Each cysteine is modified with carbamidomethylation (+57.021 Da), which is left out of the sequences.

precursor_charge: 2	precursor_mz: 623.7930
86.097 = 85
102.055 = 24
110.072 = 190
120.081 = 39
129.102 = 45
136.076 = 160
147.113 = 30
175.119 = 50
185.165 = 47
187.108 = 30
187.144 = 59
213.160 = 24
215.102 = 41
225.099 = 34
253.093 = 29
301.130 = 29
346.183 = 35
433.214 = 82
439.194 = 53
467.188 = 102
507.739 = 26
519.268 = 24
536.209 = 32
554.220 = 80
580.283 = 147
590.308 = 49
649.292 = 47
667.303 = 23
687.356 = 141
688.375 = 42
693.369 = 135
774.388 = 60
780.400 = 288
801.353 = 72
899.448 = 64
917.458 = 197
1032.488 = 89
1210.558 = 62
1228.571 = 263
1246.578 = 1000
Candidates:
  (fo)-SVDHSLFSGGGR [moderate, 70%]
  S(fo)VDHSLFSGGGR [very weak, 15%]
Fragment assignments under the best match: 86.097 [imm(L/I)], 110.072 [imm(H)], 120.081 [imm(F)], 175.119 [y1], 187.108 [a2], 215.102 [b2], 225.099 [internal HS], 253.093 [internal DH], 346.183 [y4], 433.214 [y5], 439.194 [a4], 467.188 [b4], 507.739 [y10-H2O++], 536.209 [b5-H2O], 554.220 [b5], 580.283 [y6], 649.292 [b6-H2O], 667.303 [b6], 693.369 [y7], 780.400 [y8], 899.448 [y9-H2O], 917.458 [y9], 1032.488 [y10], 1246.578 [precursor]

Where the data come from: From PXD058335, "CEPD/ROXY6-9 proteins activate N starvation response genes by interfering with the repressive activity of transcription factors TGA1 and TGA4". In terms of species, the sample is from Arabidopsis thaliana. Experimental condition: strain: Col-0; material: root; treatment: biotin 150 µM, 1 h; extract: streptavidin pull-down of biotinylated proteins. Protease: trypsin. The experiment used Q Exactive HF as its mass spectrometer. Fragment m/z values are singly charged equivalents where a charge could be assigned, and as recorded otherwise.